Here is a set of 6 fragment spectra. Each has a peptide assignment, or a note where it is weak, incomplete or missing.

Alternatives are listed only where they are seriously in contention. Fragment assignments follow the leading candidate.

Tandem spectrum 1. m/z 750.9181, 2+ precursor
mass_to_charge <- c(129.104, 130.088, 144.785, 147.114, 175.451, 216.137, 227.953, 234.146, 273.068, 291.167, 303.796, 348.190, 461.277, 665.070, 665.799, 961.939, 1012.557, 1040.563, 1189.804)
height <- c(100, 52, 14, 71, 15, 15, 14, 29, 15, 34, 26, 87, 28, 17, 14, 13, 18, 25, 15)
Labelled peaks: no ion series assigned
Top candidate: not identified

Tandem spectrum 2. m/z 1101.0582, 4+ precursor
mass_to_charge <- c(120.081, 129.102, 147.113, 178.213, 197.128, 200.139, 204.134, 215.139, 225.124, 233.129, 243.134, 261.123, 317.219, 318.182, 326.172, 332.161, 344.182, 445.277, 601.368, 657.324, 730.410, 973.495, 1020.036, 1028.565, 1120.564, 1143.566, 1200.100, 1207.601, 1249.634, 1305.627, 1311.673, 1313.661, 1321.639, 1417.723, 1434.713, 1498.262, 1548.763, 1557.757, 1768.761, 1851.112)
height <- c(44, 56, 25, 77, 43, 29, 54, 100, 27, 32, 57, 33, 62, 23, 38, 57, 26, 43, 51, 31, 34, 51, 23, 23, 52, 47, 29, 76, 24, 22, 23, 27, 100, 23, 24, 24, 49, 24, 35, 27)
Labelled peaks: no ion series assigned
Top candidate: unidentified

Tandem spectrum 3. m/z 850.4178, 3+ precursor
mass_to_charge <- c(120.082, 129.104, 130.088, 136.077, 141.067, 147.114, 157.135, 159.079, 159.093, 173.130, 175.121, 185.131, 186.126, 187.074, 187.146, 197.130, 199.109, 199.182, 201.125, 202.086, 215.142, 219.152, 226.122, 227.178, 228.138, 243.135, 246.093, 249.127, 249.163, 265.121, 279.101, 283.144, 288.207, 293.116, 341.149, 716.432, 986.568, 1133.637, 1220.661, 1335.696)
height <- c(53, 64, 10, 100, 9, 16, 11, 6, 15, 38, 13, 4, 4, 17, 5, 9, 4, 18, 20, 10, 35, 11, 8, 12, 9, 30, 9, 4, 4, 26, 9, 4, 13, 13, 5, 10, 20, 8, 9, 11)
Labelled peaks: no ion series assigned
Top candidate: unknown

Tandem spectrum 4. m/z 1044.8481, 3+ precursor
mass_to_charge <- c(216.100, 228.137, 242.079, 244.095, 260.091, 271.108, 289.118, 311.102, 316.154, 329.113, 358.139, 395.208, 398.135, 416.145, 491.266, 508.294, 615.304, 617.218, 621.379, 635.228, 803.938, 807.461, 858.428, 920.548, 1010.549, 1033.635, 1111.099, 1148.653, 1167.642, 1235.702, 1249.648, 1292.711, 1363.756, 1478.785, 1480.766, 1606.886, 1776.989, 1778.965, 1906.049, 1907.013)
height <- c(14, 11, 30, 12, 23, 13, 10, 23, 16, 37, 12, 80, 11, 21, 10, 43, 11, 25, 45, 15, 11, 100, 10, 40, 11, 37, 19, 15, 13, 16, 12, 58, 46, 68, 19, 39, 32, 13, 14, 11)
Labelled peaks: y3 +GYR (395.208), y4 +I (508.294), y5 +L (621.379), y6 +W (807.461), y7 +I (920.548), y8 +L (1033.635), y9 +D (1148.653), y10 +S (1235.702), y11 +G (1292.711), y12 +A (1363.756), y13 +D (1478.785), y14 +K (1606.886), y14^2 (803.938), y16 +GL (1776.989), y17 +E (1906.049), y20^2 +SDL (1111.099), y21^2 +L (1167.642), y27^2 (1480.766), b6 (635.228), y4-NH3 (491.266), b6-H2O (617.218), int(AGS) (216.100), int(GSD-H2O) (242.079), int(DAG) (244.095), int(GSD) (260.091), int(LSD) (316.154)
Top candidate: [Acetyl]-ESSSN[Deamidated]SYLSDLEGLKDAGSDLIWLIGYR with an M+1 precursor - very likely
Mods: acetylation on the N-terminus and deamidation on N5

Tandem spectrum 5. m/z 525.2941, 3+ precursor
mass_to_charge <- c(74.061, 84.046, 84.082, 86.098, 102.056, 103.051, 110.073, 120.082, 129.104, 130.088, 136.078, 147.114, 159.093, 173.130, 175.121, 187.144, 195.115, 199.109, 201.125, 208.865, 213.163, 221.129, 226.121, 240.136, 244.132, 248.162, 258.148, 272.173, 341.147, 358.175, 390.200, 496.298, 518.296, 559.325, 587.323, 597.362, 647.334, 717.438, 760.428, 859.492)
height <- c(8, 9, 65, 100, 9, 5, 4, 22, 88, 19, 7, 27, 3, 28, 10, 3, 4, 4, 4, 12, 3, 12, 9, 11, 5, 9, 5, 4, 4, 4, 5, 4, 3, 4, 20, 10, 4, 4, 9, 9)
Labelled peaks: no ion series assigned
Top candidate: no peptide assigned

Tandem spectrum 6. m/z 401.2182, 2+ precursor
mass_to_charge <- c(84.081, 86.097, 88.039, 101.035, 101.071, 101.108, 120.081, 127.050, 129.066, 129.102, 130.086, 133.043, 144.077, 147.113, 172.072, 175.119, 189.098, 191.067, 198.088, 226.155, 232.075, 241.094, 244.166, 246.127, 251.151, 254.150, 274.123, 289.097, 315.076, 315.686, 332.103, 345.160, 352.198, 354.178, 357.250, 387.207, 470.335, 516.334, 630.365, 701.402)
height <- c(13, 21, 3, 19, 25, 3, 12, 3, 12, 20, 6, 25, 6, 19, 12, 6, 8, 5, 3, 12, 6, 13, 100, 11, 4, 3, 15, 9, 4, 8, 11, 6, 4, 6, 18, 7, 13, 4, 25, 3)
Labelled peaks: y1 +K (147.113), y2 +P (244.166), y3 +L (357.250), y4 +L (470.335), y5 +C[Carbamidomethyl] (630.365), y5^2 (315.686), y6 +A (701.402), y1-H2O (129.102), y1-NH3 (130.086), y2-H2O (226.155), int(AC[Carbamidomethyl]) (232.075), int(C[Carbamidomethyl]L-CO) (246.127), int(C[Carbamidomethyl]L) (274.123), int(AC[Carbamidomethyl]L) (345.160), int(C[Carbamidomethyl]LL) (387.207), immonium K-NH3 (84.081), immonium L/I (86.097), immonium K (101.108), immonium C(cam) (133.043)
Top candidate: [Acetyl]-GAC[Carbamidomethyl]LLPK with an M+1 precursor - very likely
Mods: acetylation on the N-terminus and carbamidomethylation on C3

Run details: The biological material was derived from Borreliella burgdorferi.